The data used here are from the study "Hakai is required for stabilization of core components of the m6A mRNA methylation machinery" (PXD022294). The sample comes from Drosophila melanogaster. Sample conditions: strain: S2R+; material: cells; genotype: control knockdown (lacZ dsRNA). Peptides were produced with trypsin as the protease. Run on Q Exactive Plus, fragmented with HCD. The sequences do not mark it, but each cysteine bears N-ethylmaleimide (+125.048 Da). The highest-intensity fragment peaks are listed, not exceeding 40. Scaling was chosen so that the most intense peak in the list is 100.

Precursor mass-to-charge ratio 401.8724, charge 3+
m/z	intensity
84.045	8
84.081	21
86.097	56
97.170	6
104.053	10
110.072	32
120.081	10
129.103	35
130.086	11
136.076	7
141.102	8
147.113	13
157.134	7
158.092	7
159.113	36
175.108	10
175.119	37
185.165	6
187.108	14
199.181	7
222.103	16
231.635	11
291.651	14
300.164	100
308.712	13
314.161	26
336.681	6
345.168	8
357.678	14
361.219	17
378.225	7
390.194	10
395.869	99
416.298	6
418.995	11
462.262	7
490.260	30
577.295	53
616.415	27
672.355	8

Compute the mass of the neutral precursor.
Applying (m/z − 1.00728) × 3 yields 1202.595 Da.

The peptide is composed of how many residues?
9 residues long.

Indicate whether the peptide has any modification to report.
None.

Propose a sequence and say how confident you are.
1) RFWHSESVR (confidence 0.99)

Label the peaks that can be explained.
mz,ion
395.869,precursor-H2O+++
577.295,y5
175.119,y1
159.113,internal-SV-CO
110.072,immonium H
490.260,b3
314.161,b4++
361.219,y3
357.678,b5++
187.108,internal-SV
120.081,immonium F
84.045,immonium E-H2O
158.092,y1-NH3
462.262,a3